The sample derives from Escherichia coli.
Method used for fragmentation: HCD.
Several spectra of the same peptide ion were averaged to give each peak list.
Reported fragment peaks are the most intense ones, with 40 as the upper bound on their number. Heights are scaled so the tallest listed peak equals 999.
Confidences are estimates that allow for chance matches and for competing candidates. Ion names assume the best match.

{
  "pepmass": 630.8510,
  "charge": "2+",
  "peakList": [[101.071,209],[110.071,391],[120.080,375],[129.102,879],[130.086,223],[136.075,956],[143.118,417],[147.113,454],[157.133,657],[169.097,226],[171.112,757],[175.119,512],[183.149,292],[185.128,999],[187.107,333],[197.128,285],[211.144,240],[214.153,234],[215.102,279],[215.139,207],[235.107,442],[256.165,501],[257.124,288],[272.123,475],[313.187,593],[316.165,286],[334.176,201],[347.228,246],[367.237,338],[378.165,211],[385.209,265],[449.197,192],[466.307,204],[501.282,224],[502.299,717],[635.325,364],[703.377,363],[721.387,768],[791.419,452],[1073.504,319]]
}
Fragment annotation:
| m/z | ion |
|---|---|
| 147.113 | y1 |
| 721.387 | y7 |
| 185.128 | b2 |
| 256.165 | b3 |
| 129.102 | y1-H2O |
| 130.086 | y1-NH3 |
| 703.377 | y7-H2O |
| 157.133 | a2 |
| 257.124 | int. AAN |
| 316.165 | int. PAF |
| 334.176 | int. FVS |
| 120.080 | F immonium |
Best match: IAAANVPAFVSG[Oxidation]K, very likely, 90%
Formula: C57H93N15O17
Backbone bonds with an ion: 4 of 12
Protein: DNA-binding protein HU-alpha (hupA, P0ACF0)
Residues: 71-83
Protein's organism: Escherichia coli